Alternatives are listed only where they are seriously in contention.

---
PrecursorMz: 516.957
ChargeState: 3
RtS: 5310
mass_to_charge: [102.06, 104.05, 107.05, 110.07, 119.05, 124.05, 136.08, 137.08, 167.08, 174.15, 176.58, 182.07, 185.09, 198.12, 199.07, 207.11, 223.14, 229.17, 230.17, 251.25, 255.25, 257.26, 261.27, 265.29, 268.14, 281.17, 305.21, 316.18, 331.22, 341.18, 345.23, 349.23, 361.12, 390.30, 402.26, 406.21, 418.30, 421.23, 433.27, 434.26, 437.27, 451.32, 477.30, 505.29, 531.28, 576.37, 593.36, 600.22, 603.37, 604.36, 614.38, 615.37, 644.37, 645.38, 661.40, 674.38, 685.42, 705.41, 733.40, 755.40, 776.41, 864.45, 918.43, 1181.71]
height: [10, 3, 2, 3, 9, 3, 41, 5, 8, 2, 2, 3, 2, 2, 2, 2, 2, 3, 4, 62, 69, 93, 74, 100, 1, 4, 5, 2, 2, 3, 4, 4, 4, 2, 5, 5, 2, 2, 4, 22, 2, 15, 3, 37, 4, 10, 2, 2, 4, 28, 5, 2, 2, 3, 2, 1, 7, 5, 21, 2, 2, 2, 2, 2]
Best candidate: (tmtpro)-EAVEMAYK(tmtpro)
Estimated confidence: near certain
Chemical formula: C57[13C]14H115N11[15N]4O20S; Theoretical neutral mass: 1547.8515 Da; Backbone bonds with an ion: 7 of 7; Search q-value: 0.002
Fragment matches: 102.06 is E immonium, 104.05 is M immonium, 136.08 is Y immonium, 305.21 is tag ion, 434.26 is b(1), 451.32 is y(1), 477.30 is a(2), 505.29 is b(2), 576.37 is a(3), 604.36 is b(3), 614.38 is y(2), 685.42 is y(3), 705.41 is a(4), 733.40 is b(4), 864.45 is b(5)

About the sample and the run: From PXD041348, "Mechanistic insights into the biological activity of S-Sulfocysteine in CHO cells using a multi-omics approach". The material is from Cricetulus griseus. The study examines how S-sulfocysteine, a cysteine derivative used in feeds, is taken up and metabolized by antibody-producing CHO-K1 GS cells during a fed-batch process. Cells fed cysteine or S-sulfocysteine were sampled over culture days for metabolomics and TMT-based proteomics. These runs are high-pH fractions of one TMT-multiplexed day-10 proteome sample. The peptides result from digestion with trypsin. Tandem mass spectra were obtained on timsTOF Pro.